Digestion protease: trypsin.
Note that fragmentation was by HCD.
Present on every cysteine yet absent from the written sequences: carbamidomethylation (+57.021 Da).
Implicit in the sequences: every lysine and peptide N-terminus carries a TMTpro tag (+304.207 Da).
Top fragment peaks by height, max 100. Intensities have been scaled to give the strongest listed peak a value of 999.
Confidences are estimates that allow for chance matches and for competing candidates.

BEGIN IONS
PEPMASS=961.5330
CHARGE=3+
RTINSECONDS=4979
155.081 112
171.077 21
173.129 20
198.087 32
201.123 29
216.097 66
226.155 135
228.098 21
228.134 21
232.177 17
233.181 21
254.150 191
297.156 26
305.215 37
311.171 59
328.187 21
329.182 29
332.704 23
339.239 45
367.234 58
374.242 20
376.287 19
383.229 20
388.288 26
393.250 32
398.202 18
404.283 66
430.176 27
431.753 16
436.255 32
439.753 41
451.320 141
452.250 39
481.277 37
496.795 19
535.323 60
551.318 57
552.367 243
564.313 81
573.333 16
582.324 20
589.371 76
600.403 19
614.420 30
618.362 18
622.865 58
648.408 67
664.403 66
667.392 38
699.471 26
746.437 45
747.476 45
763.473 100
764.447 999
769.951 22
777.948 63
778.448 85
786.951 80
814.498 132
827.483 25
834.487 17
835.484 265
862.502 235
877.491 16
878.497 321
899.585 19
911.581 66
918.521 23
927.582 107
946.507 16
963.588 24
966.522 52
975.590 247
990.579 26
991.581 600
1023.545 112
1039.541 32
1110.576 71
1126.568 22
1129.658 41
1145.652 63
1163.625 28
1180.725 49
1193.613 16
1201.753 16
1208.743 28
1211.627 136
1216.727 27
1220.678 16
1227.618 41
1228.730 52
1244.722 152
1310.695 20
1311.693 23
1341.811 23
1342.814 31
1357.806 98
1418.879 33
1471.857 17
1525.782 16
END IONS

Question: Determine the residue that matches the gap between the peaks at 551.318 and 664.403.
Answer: The residue matching the gap of 113.085 is leucine or isoleucine (L/I), residue mass 113.084.

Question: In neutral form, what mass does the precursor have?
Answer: 2881.577 Da, obtained as 3 × (m/z − 1.00728).

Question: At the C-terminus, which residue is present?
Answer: It is lysine (K).

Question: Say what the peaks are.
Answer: y1 451.320; y2 552.367; y3 667.392; y4 764.447; y5 835.484; y6 966.522; y7 1023.545; y8 1110.576; y9 1211.627; y10 1310.695; y12 1525.782; y16(2+) 946.507; b1 452.250; b2 551.318; b3 664.403; b4 763.473; b5 878.497; b6 991.581; b8 1145.652; b9 1244.722; b10 1357.806; b11 1471.857; y4-18 746.437; y9-18 1193.613; b3-64 600.403; b4-64 699.471; b5-64 814.498; b6-64 927.582; b9-64 1180.725; a6 963.588; a9 1216.727; PG internal 155.081; TV-28 internal 173.129; NT-18 internal 198.087; TV internal 201.123; NT internal 216.097; IN internal 228.134; PGV internal 254.150; INT-18 internal 311.171; LVD internal 328.187; INT internal 329.182; LPGV internal 367.234; PGVIN internal 481.277; PGVINT internal 582.324; whole tag 305.215; y10 13C 1311.693

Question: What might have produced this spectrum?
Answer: M(+15.99)VLVDLPGVINTVTSGMAPDTK (99%)

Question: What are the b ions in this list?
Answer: b1, b2, b3, b4, b5, b6, b8, b9, b10 and b11.